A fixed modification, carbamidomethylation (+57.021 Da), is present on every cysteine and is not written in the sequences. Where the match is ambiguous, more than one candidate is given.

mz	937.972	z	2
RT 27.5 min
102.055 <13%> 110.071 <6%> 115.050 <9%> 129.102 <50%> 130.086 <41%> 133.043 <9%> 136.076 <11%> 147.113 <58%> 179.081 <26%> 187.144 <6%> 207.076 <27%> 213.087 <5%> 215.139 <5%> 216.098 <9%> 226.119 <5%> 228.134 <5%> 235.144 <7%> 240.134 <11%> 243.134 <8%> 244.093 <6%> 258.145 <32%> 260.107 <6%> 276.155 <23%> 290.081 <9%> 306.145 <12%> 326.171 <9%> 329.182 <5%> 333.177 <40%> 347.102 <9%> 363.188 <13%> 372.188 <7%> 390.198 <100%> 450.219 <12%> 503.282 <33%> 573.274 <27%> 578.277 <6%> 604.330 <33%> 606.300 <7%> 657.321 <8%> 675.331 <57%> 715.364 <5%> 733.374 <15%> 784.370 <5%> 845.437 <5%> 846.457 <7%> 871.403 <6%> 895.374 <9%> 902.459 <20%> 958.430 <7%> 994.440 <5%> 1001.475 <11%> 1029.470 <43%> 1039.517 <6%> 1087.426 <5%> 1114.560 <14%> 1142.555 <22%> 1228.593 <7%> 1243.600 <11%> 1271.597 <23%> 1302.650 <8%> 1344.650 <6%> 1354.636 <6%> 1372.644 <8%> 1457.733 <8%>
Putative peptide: [+43.0058]-ASQSRPNSSALETLGGEK - 0.99
Modified residues: carbamylation on the N-terminus | Formula: C75H127N25O31 | Monoisotopic mass: 1873.9130 Da | Matched intensity: 69% | Bonds covered: 13 of 17 | Organism: Homo sapiens | Measured neutral mass: 1873.929 Da | Residues whose order the peaks leave open: S2-R5, P6-N7
Fragment matches:
- 390.198: y4
- 147.113: y1
- 129.102: y1-18
- 1029.470: b10
- 130.086: y1-17
- 333.177: y3
- 604.330: y6
- 503.282: y5
- 258.145: y2-18
- 573.274: b5
- 276.155: y2
- 1271.597: b12
- 1142.555: b11
- 733.374: y7
- 1114.560: a11
- 102.055: imm. E
- 1243.600: a12
- 1001.475: a10
- 216.098: int SQ
- 115.050: b1
- 243.134: int LE
- 1302.650: y13
- 1372.644: b13
- 958.430: b9
- 846.457: y8
- 372.188: y4-18
- 1344.650: a13
- 244.093: int GGE
- 1354.636: b13-18
- 871.403: b8
- 187.144: int TL-28
- 228.134: int LGG
- 715.364: y7-18
- 329.182: int TLGG
- 784.370: b7
- 215.139: int TL

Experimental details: Material from Homo sapiens was analysed. Sample details: clinical group: histologically normal; time: adult; material: CD4+ T cells; extract: basic reversed-phase peptide fractionation; method: basic reversed-phase fractionation, LTQ Orbitrap Velos; fraction: 19. The sample was digested using trypsin. MS2 fragmentation method: HCD.